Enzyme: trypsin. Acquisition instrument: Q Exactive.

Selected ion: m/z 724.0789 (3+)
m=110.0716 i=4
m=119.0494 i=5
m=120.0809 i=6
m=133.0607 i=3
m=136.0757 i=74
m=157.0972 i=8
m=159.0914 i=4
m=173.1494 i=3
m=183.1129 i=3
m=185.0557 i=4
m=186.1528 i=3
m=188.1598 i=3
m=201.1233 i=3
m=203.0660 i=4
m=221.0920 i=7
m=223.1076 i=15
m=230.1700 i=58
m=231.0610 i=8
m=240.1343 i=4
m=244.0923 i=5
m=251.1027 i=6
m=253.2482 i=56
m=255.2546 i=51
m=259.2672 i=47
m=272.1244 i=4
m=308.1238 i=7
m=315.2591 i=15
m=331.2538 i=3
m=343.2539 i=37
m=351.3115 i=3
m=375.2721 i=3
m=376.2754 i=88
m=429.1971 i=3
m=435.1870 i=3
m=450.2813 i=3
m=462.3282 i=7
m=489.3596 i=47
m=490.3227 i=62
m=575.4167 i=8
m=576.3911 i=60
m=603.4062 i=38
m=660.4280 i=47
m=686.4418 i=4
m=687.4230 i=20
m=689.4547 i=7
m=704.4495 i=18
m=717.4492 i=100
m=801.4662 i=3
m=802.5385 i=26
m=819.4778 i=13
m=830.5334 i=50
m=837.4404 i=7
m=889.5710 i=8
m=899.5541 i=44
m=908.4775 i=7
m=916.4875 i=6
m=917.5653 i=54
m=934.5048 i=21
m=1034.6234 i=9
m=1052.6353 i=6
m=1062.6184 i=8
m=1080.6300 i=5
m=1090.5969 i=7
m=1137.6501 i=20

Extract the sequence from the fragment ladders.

Converting the precursor at m/z 724.0789 (3+) to neutral mass gives 2169.215 Da.

The y ions, taken from the C-terminus, build up from water plus a proton (19.018):
y1 376.2754: +357.2576 = K(+229.16)
y2 489.3596: +113.0842 = L/I
y3 576.3911: +87.0315 = S
y4 704.4495: +128.0584 = Q
y5 819.4778: +115.0283 = D
y6 934.5048: +115.0270 = D
y? 1090.5969: +156.0921 = a gap (could be R, or G + V, in either order)
What is left from the last y ion to MH+: 1079.63 = unidentified residues

For the b series, read from the N-terminus and start from a proton (1.007):
b1 343.2539: +342.2466 = L/I with the terminal +229.16
b2 490.3227: +147.0688 = F
b3 603.4062: +113.0835 = L/I
b4 660.4280: +57.0218 = G
b5 717.4492: +57.0212 = G
b6 830.5334: +113.0842 = L/I
b7 917.5653: +87.0319 = S
b8 1080.6300: +163.0647 = Y
b9 1137.6501: +57.0201 = G

b 1137.6501 plus y 934.5048 differs from the neutral mass plus two protons by 99.07 = V

The match is (tmt)-LFIGGLSYGVDDQSLK(tmt) (calculated mass 2169.209 Da). The ladders do not distinguish L from I.

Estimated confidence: 99%
Ion assignments:
mz,ion
376.2754,y1
489.3596,y2
576.3911,y3
704.4495,y4
819.4778,y5
934.5048,y6
1090.5969,y8
343.2539,b1
490.3227,b2
603.4062,b3
660.4280,b4
717.4492,b5
830.5334,b6
917.5653,b7
1080.6300,b8
1137.6501,b9
686.4418,y4-H2O
687.4230,y4-NH3
801.4662,y5-H2O
916.4875,y6-H2O
899.5541,b7-H2O
1062.6184,b8-H2O
315.2591,a1
462.3282,a2
575.4167,a3
689.4547,a5
802.5385,a6
889.5710,a7
1052.6353,a8
157.0972,internal GV
183.1129,internal LS-H2O
201.1233,internal LS
203.0660,internal DD-CO
221.0920,internal YG
223.1076,internal SY-CO
231.0610,internal DD
244.0923,internal DQ
251.1027,internal SY
272.1244,internal GVD
308.1238,internal SYG
435.1870,internal YGVD
120.0809,imm F
136.0757,imm Y
230.1700,intact tag